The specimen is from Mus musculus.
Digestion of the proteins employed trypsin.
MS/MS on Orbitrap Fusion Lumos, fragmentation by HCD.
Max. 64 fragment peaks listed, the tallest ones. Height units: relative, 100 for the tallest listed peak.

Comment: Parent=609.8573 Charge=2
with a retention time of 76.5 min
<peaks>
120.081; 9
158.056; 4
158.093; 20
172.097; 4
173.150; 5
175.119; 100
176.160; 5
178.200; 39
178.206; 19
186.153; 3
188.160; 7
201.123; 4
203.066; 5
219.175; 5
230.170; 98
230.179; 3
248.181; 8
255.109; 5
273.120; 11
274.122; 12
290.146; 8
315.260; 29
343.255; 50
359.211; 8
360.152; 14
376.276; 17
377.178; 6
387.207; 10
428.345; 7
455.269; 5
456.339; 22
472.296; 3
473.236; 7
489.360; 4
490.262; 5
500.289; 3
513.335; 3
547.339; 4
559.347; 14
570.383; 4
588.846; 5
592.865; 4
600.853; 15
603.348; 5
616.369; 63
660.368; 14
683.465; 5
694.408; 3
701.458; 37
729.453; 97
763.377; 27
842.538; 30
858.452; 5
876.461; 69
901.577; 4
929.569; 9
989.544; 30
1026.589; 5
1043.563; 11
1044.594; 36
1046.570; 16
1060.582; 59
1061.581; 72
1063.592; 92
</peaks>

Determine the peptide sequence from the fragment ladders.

Precursor record: m/z 609.8573 | charge 2+ | neutral mass 1217.700 Da.

y series, reading in from the C-terminus, initial value water plus a proton (19.018):
y1 175.119: +156.101 = R
y2 290.146: +115.027 = D
y3 377.178: +87.032 = S
y4 490.262: +113.084 = L/I
y5 603.348: +113.086 = L/I
y6 660.368: +57.020 = G
y7 763.377: +103.009 = C
y8 876.461: +113.084 = L/I
MH+ - last y ion: 342.25 = L/I with the terminal +229.16

b ladder from the N-terminus, baseline proton = 1.007:
b1 343.255: +342.248 = L/I with the terminal +229.16
b2 456.339: +113.084 = L/I
b3 559.347: +103.008 = C
b4 616.369: +57.022 = G
b5 729.453: +113.084 = L/I
b6 842.538: +113.085 = L/I
b7 929.569: +87.031 = S
b8 1044.594: +115.025 = D
Last b ion to whole peptide (MH+, less water): 156.10 = R

The matching sequence is [TMT6plex]-LLCGLLSDR, which has a calculated mass of 1217.700 Da. The mass differences alone cannot distinguish L from I.

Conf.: firm, 99%
Identified fragments: 175.119 (y1+); 230.170 (tag ion); 729.453 (b5+); 876.461 (y8+); 616.369 (b4+); 343.255 (b1+); 701.458 (a5+); 1044.594 (b8+); 842.538 (b6+); 315.260 (a1+); 763.377 (y7+); 456.339 (b2+); 158.093 (y1-NH3+); 600.853 (p-H2O++); 660.368 (y6+); 360.152 (y3-NH3+); 559.347 (b3+); 274.122 (int. LCG); 273.120 (y2-NH3+); 387.207 (int. LCGL); 929.569 (b7+); 290.146 (y2+); 473.236 (y4-NH3+); 428.345 (a2+); 377.178 (y3+); 490.262 (y4+); 1026.589 (b8-H2O+); 858.452 (y8-H2O+); 203.066 (int. SD); 603.348 (y5+); 901.577 (a7+); 201.123 (int. LS)